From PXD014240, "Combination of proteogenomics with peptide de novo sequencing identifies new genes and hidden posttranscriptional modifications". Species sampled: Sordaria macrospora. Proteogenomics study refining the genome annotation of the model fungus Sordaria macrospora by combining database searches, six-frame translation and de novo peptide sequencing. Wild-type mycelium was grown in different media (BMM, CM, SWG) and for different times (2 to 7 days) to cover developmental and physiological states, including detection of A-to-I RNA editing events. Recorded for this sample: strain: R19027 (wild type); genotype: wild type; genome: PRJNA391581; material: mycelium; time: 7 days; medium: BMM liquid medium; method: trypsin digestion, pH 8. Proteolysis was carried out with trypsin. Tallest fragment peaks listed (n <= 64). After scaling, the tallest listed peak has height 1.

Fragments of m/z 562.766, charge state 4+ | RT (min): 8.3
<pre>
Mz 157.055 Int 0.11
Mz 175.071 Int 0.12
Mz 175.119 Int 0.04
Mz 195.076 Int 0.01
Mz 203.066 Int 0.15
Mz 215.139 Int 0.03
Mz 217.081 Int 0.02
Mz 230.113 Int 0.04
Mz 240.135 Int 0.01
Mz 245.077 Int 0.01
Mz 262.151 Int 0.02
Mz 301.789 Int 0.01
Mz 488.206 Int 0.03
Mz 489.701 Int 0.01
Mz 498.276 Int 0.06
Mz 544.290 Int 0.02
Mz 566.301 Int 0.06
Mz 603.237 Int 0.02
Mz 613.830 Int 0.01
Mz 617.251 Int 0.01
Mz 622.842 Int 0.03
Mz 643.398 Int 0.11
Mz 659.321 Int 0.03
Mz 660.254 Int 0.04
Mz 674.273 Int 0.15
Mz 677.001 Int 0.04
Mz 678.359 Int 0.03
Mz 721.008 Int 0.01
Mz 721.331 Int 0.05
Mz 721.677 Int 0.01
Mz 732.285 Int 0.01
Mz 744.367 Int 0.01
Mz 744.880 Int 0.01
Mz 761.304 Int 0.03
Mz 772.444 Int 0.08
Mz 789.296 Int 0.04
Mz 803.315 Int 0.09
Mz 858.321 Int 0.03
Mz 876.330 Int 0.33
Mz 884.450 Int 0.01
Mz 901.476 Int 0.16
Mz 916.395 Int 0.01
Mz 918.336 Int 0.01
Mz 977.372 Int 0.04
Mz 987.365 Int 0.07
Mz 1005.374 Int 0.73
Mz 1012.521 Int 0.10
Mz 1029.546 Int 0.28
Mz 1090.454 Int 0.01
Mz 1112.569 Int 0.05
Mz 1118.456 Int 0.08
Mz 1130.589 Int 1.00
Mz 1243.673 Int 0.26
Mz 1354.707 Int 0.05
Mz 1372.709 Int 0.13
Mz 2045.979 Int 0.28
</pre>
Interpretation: SDADRDTDEITQEEKPRSR (almost certain, 99%)
Modifications: none
Chemical formula: C88H146N30O39
Share of listed intensity explained: 84%
From protein: RRM domain-containing protein (SMACR_00702, A0A8S8ZWS9)
Position in protein: 88-106
Protein's organism: Sordaria macrospora
Measured neutral mass: 2247.035 Da
Order not fixed by the main ion series: A3-D6, K15-R17
Peak labels: y9 1130.589, b9 1005.374, b8 876.330, y17 2045.979, y8 1029.546, y10 1243.673, y7 901.476, b2 203.066, y11 1372.709, a2 175.071, y5 643.398, y8-NH3 1012.521, b10 1118.456, y6 772.444, b9-H2O 987.365, y4-NH3 498.276, y11-H2O 1354.707, y9-H2O 1112.569, int(TQ) 230.113, y1 175.119, b6 660.254, b8-H2O 858.321, int(DRDT) 488.206, b7 761.304, y5^3 215.139, int(DT) 217.081, y2 262.151, y12^2 744.367, y18^3 721.008, y10-NH3^2 613.830, int(DE) 245.077, y7-NH3 884.450